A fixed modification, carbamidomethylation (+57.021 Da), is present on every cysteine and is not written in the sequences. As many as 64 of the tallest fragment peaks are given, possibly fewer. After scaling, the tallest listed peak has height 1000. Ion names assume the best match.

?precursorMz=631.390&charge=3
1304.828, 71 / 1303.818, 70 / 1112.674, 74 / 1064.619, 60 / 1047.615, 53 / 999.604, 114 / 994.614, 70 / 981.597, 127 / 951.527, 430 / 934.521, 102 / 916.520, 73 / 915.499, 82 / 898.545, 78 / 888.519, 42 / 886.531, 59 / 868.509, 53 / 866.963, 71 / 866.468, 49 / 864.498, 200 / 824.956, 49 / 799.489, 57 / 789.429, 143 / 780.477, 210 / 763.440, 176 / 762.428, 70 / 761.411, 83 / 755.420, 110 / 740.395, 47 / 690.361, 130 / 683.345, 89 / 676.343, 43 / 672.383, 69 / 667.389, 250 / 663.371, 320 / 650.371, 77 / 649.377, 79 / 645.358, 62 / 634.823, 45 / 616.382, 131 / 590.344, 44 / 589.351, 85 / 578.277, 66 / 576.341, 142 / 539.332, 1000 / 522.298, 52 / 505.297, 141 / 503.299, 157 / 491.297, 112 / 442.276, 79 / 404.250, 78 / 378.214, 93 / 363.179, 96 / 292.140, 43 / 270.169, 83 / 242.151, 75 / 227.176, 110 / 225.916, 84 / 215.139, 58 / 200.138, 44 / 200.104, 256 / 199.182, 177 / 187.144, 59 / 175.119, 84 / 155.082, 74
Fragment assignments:
155.082	PG internal
175.119	y1
187.144	TL-CO internal
199.182	a2
215.139	TL internal
227.176	b2
242.151	LQ internal
270.169	y5^2
292.140	PGH internal
363.179	PGHA internal
442.276	y4
491.297	b10-H2O^2
522.298	y5-NH3
539.332	y5
589.351	b6
650.371	y6-NH3
667.389	y6
763.440	y7-NH3
780.477	y7
799.489	b8
898.545	b9
981.597	b10-H2O
994.614	y9
999.604	b10
1112.674	b11
1303.818	y12
1304.828	y12 iso1
Assignment: ILPGHAPLVTLLQPGPIR 99%
Modified residues: none | Bonds covered: 10 of 17 | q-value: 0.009 | Precursor neutral mass: 1891.148 Da | Specificity: one end was not made by the enzyme | Order not shown by the fragments: P3-A6, P7-L8, G15-I17

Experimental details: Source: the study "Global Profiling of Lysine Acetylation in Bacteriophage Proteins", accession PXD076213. The digest was prepared with trypsin. Spectra were acquired by HCD fragmentation; the instrument was Q Exactive HF.